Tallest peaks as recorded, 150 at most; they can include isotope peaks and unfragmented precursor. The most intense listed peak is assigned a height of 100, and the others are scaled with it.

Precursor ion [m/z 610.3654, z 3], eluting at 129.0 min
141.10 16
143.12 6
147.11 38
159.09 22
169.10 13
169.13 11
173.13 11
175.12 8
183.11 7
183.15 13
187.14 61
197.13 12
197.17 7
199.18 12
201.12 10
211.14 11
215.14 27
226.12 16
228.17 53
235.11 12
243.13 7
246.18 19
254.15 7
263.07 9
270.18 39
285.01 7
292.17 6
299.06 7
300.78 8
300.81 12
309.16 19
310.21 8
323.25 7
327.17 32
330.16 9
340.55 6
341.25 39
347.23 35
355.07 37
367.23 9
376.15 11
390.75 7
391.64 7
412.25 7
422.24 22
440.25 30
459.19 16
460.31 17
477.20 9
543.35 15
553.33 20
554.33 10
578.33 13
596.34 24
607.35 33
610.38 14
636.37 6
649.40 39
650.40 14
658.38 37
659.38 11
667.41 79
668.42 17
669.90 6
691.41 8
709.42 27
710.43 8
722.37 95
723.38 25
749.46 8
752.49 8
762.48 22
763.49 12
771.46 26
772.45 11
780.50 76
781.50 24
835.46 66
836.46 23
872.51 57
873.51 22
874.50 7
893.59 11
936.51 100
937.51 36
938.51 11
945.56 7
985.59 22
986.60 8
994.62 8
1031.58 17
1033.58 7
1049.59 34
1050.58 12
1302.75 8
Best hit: VKIPAGTILTLDM[Oxidation]LTVK, 99%
Modified residues: oxidation on M13
Formula: C83H149N19O24S
Calculated mass: 1828.0744 Da
Precursor mass error: +0.0 ppm
Peak identities: 141.10 internal-PA-CO, 147.11 y1, 169.10 internal-PA, 173.13 internal-TV-CO, 183.11 internal-TV-H2O, 187.14 internal-TI-CO, 197.13 internal-TI-H2O, 201.12 internal-TV, 211.14 b2-NH3, 215.14 internal-TI, 226.12 internal-PAG, 228.17 b2, 246.18 y2, 263.07 internal-DM[Oxidation], 323.25 b3-H2O, 327.17 internal-PAGT, 330.16 internal-TLD, 341.25 b3, 347.23 y3, 376.15 internal-LDM[Oxidation], 390.75 b8²⁺, 440.25 internal-PAGTI, 460.31 y4, 477.20 internal-TLDM[Oxidation], 543.35 y5-CH4SO, 553.33 internal-PAGTIL, 554.33 internal-PAGTIL isotope, 607.35 y5, 649.40 b7-H2O, 650.40 b7-H2O isotope, 658.38 y6-CH4SO, 659.38 y6-CH4SO isotope, 667.41 b7, 668.42 b7 isotope, 722.37 y6, 723.38 y6 isotope, 762.48 b8-H2O, 763.49 b8-H2O isotope, 771.46 y7-CH4SO, 780.50 b8, 781.50 b8 isotope, 835.46 y7, 836.46 y7 isotope, 872.51 y8-CH4SO, 873.51 y8-CH4SO isotope, 893.59 b9, 936.51 y8, 937.51 y8 isotope, 938.51 y8 2nd isotope, 985.59 y9-CH4SO, 986.60 y9-CH4SO isotope, 994.62 b10, 1031.58 y9-H2O, 1049.59 y9

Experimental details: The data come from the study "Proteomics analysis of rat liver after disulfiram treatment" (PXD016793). The biological source of the sample is Rattus norvegicus. Experimental condition: strain: Sprague-Dawley; material: liver; treatment: none (standard diet alone); dose: 0 mg/kg body weight; medium: standard diet; time: 12 weeks. Proteolysis: trypsin. Instrument: Q Exactive (fragmentation by HCD).